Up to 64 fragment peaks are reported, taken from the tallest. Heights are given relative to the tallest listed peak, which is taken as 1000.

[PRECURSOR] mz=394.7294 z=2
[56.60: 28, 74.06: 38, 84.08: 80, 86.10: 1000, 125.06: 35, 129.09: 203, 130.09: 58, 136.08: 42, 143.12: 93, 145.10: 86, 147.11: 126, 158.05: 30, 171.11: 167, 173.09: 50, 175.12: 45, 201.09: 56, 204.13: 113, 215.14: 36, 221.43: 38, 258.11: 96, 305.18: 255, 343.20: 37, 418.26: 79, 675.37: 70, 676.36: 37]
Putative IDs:
1) LGAELTGK - 0.70
2) LGAEITGK - 0.30
These differ only by I and L, which have the same mass.
Neutral mass: 787.444 Da
Interpreted peaks (top candidate):
147.11: y(1)
204.13: y(2)
305.18: y(3)
418.26: y(4)
675.37: y(7)
171.11: b(2)
130.09: y(1)-NH3
143.12: a(2)
173.09: AE-CO internal
201.09: AE internal
215.14: LT internal
258.11: GAE internal
74.06: immonium T
84.08: immonium K-NH3
86.10: immonium L/I

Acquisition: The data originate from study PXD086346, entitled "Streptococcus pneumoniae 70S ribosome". The material is from Streptococcus pneumoniae TIGR4. The study checks for ribosomal protein bL27 and its N-terminal processing in purified 70S ribosomes of Streptococcus pneumoniae. Ribosomes from wild-type TIGR4 are compared with those from a TIGR4 mutant lacking the Prp protease, one run each. Sample details: strain: TIGR4; material: purified 70S ribosome; extract: in-gel trypsin digest, three gel slices. The peptides result from digestion with trypsin. The mass spectrometer used for acquisition was Q Exactive HF.